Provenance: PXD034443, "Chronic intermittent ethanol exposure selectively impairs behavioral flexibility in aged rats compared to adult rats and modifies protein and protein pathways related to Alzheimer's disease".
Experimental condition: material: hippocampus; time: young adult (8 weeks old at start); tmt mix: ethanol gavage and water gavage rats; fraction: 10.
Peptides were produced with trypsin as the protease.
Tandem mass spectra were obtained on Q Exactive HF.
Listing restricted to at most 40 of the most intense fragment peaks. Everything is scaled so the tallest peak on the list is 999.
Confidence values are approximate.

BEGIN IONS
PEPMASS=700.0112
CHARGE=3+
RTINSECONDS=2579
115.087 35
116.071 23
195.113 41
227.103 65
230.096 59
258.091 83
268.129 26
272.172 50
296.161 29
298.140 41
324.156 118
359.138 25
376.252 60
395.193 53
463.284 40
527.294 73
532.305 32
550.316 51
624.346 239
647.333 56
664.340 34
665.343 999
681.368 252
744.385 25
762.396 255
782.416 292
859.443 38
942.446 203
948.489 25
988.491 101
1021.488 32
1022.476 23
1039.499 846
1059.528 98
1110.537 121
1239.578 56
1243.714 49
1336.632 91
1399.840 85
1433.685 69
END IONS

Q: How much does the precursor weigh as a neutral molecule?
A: 2097.012 Da; that is (m/z − 1.00728) times 3.

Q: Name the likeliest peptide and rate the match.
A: (tmtpro)-ASSDPPEAPC(cam)TGPPSAPR
Certainty: 99%

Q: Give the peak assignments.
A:
  272.172 y2
  527.294 y5
  624.346 y6
  681.368 y7
  782.416 y8
  942.446 y9
  1039.499 y10
  1110.537 y11
  1239.578 y12
  1336.632 y13
  1433.685 y14
  376.252 b1
  463.284 b2
  550.316 b3
  665.343 b4
  762.396 b5
  859.443 b6
  988.491 b7
  1059.528 b8
  664.340 y7-NH3
  1021.488 y10-H2O
  1022.476 y10-NH3
  532.305 b3-H2O
  647.333 b4-H2O
  744.385 b5-H2O
  195.113 internal PP
  227.103 internal PE
  230.096 internal PC(cam)-CO
  258.091 internal PC(cam)
  298.140 internal PEA
  324.156 internal PPE
  359.138 internal PC(cam)T
  395.193 internal PPEA

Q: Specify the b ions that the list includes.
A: b1, b2, b3, b4, b5, b6, b7 and b8.